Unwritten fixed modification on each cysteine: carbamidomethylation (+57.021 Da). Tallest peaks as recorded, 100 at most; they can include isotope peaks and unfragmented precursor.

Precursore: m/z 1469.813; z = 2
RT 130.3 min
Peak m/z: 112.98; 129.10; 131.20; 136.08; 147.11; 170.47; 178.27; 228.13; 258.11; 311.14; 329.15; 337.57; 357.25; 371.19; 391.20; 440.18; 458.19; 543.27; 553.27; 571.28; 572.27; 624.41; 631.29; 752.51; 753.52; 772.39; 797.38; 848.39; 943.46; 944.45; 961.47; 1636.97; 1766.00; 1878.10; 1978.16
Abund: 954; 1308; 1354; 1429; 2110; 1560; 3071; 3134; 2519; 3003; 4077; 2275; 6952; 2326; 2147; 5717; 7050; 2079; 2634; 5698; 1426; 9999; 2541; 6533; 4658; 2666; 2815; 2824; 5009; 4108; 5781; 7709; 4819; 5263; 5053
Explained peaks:
129.10  y1-H2O
136.08  Y immonium
147.11  y1
228.13  int(NI)
258.11  int(QE)
311.14  b3-H2O
329.15  b3
357.25  y3
371.19  int(QEI)
391.20  int(IYN)
440.18  b4-H2O
458.19  b4
553.27  b5-H2O
571.28  b5
572.27  b5 13C
624.41  y6
752.51  y7
848.39  b7
943.46  b8-H2O
944.45  b8-NH3
961.47  b8
1636.97  y16
1766.00  y17
1978.16  y19
Sequence: EAQEIYNIVLEAETSAIQAIKPGIPLK, 90%
Modified residues: none
Chemical formula: C133H220N32O42
Calculated monoisotopic mass: 2937.6063 Da
Explained intensity: 78%
Bonds covered: 11 of 26
Stretches of unproven order: E1-Q3, Y6-N7, V9-L10, A12-I20, P22-I24, P25-L26

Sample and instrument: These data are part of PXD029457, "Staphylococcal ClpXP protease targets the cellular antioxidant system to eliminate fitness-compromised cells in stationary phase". Organism of origin: Staphylococcus aureus. Protease: trypsin. The instrument in this experiment was Orbitrap Fusion Lumos.